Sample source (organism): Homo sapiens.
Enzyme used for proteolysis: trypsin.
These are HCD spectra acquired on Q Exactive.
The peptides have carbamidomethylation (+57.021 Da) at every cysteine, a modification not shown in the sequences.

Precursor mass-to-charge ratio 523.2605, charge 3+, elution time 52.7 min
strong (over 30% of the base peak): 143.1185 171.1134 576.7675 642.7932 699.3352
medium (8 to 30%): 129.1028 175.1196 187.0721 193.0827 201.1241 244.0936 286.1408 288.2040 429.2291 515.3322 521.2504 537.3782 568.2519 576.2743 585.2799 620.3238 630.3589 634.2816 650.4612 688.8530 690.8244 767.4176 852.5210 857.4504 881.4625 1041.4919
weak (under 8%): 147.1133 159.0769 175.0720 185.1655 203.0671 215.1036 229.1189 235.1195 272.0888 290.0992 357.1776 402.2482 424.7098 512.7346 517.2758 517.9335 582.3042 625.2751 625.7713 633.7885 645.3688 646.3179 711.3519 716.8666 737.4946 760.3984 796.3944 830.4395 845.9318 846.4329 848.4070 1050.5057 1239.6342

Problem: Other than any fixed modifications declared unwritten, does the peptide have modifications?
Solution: Modifications to report: none.

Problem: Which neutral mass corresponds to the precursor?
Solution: The expression (m/z − 1.00728) × 3 evaluates to 1566.760 Da.

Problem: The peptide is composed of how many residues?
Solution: 13 amino acid residues.

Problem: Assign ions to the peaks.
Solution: a2 143.1185, b2 171.1134, y1 175.1196, internal ID-CO 201.1241, internal ID 229.1189, internal DQ 244.0936, y2 288.2040, internal IDQ 357.1776, y8-NH3 2+ 512.7346, y4 515.3322, y8 2+ 521.2504, y9-H2O 2+ 576.2743, y9-NH3 2+ 576.7675, y9 2+ 585.2799, y5 630.3589, y10-H2O 2+ 633.7885, y10-NH3 2+ 634.2816, y10 2+ 642.7932, y11-NH3 2+ 690.8244, y11 2+ 699.3352, y6 767.4176, y7 881.4625, y8 1041.4919

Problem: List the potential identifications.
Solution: AVIDQCNHDNILR (99%)

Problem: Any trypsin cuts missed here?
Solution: The peptide contains none.

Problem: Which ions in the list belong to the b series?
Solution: b2.

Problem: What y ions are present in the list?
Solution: y1, y2, y4, y5, y6, y7, y8, y9, y10 and y11.